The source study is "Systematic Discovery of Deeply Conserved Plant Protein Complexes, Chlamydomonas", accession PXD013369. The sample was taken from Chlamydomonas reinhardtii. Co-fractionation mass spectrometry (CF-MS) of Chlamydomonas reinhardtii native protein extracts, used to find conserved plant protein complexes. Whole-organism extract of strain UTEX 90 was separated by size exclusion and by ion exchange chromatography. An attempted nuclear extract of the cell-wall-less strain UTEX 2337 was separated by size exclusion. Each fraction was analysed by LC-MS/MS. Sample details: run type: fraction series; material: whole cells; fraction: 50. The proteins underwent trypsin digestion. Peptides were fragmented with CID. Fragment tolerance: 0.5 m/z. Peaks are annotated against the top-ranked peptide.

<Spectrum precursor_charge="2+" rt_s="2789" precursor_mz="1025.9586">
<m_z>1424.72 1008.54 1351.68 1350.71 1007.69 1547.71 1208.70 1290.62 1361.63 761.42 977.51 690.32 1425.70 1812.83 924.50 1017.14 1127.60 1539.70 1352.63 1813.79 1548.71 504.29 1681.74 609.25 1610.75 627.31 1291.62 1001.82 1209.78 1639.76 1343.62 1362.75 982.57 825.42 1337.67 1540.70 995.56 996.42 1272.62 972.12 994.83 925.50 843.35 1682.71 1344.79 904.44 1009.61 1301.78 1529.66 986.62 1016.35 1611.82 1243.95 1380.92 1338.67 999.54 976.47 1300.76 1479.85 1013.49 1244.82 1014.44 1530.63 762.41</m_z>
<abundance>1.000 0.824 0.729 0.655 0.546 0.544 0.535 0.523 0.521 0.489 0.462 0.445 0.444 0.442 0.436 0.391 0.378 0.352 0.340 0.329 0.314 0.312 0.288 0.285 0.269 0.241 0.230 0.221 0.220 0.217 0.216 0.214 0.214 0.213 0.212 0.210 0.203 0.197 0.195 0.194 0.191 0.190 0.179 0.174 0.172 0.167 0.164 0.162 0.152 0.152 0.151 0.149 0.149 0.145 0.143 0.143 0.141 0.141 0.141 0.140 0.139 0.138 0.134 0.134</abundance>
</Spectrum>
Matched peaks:
504.29 y4
690.32 y5
761.42 y6
924.50 y7
1208.70 y10
1337.67 y11
1424.72 y12
1539.70 y13
1610.75 y14
1681.74 y15
1812.83 y16
627.31 b6
843.35 b8
1127.60 b11
1290.62 b12
1361.63 b13
1547.71 b14
609.25 b6-H2O
825.42 b8-H2O
1272.62 b12-H2O
1343.62 b13-H2O
1529.66 b14-H2O
1017.14 precursor-H2O^2
762.41 y6+i
925.50 y7+i
1209.78 y10+i
1291.62 b12+i
1338.67 y11+i
1344.79 b13-H2O+i
1362.75 b13+i
1425.70 y12+i
1530.63 b14-H2O+i
1540.70 y13+i
1548.71 b14+i
1611.82 y14+i
1682.71 y15+i
1813.79 y16+i
Matches: {"HTMAADSEGNLYAWGWNK": 0.99}
Precursor mass error: +1.1 ppm; Explained intensity: 62%; Backbone bonds with an ion: 11 of 17; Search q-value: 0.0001; Protein's organism: Chlamydomonas reinhardtii; Order not shown by the fragments: H1-T2, G9-L11, G15-K18